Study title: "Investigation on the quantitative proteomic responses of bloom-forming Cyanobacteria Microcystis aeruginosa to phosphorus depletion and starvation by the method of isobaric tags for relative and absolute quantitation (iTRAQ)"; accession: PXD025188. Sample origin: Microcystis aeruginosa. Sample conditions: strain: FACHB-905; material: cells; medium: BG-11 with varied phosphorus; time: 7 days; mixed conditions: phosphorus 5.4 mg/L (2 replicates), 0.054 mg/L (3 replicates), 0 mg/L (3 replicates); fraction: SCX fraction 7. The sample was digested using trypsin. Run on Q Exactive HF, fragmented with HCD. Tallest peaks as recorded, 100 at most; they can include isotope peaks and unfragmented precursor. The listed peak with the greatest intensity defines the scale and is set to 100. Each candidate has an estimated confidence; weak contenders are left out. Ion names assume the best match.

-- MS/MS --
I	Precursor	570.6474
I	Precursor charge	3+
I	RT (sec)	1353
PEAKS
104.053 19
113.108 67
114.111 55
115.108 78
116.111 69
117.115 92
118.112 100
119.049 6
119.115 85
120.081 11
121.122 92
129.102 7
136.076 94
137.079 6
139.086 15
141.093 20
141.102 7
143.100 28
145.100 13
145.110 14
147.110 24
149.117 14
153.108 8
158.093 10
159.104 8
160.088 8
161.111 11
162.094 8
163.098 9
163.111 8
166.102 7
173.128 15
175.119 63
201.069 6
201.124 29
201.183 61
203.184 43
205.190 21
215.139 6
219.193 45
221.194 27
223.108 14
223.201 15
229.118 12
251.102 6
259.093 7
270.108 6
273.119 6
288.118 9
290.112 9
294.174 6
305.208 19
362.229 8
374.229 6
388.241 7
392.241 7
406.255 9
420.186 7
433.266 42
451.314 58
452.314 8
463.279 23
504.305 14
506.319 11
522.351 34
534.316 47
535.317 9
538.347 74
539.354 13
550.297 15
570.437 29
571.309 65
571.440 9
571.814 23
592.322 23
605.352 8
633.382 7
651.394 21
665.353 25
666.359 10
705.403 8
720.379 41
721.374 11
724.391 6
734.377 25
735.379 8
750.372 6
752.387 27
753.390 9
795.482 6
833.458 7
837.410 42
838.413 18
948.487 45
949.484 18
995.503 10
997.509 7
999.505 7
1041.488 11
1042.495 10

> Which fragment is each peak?
451.31 -> y1, 538.35 -> y2, 795.48 -> y5, 406.26 -> b1, 463.28 -> b2, 534.32 -> b3, 665.35 -> b4, 752.39 -> b5, 734.38 -> b5-H2O, 1041.49 -> b8-H2O, 506.32 -> a3, 724.39 -> a5, 290.11 -> internal AMS, 104.05 -> immonium M, 136.08 -> immonium Y, 113.11 -> reporter ion, 114.11 -> reporter ion, 115.11 -> reporter ion, 116.11 -> reporter ion, 117.12 -> reporter ion, 118.11 -> reporter ion, 119.12 -> reporter ion, 121.12 -> reporter ion, 137.08 -> immonium Y iso1, 452.31 -> y1 iso1, 535.32 -> b3 iso1, 539.35 -> y2 iso1, 666.36 -> b4 iso1, 735.38 -> b5-H2O iso1, 753.39 -> b5 iso1, 1042.50 -> b8-H2O iso1

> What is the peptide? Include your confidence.
[+304.2054]-TGAMSYGSISK[+304.2054]
Confidence: 0.99

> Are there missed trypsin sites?
Zero.

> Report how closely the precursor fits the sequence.
From the calculated m/z, 570.6499, an error of -4.4 ppm follows.

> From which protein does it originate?
NADH-dependent glutamate synthase large subunit (gltB, B0JQB9), residues 877 to 887.

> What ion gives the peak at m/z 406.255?
The peak at m/z 406.255 is assigned to b1, which represents the first residue (T), charge 1+.